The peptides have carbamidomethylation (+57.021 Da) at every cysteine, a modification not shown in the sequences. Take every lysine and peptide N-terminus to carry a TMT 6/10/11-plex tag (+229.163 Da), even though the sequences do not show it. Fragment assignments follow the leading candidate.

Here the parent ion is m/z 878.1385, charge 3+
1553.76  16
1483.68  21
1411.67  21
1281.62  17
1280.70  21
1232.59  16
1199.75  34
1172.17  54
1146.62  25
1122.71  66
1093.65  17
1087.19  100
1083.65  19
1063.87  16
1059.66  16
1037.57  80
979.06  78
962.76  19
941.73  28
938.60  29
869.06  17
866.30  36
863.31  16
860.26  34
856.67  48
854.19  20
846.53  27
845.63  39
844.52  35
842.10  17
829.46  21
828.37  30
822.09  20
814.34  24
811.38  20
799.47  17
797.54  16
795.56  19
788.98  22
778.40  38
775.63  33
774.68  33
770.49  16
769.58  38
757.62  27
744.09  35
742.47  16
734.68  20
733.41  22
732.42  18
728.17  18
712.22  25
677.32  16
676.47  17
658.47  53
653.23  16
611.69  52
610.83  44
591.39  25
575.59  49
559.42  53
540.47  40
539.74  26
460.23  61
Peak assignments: 460.23 [y4] | 559.42 [y5] | 658.47 [y6] | 757.62 [y7] | 844.52 [y8] | 1059.66 [y10] | 1146.62 [y11] | 742.47 [b5] | 1199.75 [b9] | 744.09 [b12^2] | 938.60 [b16^2] | 1037.57 [b18^2] | 1087.19 [b19^2] | 1122.71 [b20^2] | 1172.17 [b21^2] | 822.09 [b14-H2O^2] | 979.06 [b17-H2O^2]
What it could be: {"QIASIQESIGETSSQSVVVAVDR": "90%"}
Modified residues: only the fixed ones | Calculated monoisotopic mass: 2631.3918 Da | Precursor mass error: +0.7 ppm | Matched intensity: 40% | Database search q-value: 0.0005 | From protein: Brefeldin A-inhibited guanine nucleotide-exchange protein 1 (ARFGEF1, Q9Y6D6) | Species: Homo sapiens | Measured neutral mass: 2631.394 Da | Order taken from the database: Q1-I5, Q6-I9, G10-T12, S14-Q15, D22-R23

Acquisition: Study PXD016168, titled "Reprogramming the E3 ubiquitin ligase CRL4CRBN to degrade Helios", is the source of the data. The sample derives from Homo sapiens. Sample conditions: run type: fraction series; strain: Jurkat; material: cells; health: T-cell acute lymphoblastic leukemia cell line; time: 4 hours; tmt channels: vehicle (DMSO) x3, ALV1 1 µM, ALV2 1 µM; fraction: 14. The enzyme used for digestion was trypsin. Data were collected with CID fragmentation on Orbitrap Fusion Lumos. Expect fragment mass errors of up to 0.5 m/z.